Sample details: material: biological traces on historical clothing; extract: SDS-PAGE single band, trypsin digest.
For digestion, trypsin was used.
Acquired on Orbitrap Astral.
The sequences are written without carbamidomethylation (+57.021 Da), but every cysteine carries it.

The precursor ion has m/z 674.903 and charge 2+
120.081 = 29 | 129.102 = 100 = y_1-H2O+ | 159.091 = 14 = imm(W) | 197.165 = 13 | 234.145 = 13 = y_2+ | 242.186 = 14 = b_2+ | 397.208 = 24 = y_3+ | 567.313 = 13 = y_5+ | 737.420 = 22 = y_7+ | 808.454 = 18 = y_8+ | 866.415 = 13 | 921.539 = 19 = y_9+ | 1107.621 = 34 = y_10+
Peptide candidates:
1) KIWLAGLGIYSK 0.99
PTMs: none; Chemical formula: C66H105N15O15; Theoretical neutral mass: 1347.7915 Da; Share of listed intensity explained: 83%; Backbone bonds with an ion: 7 of 11; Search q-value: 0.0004; Precursor neutral mass: 1347.791 Da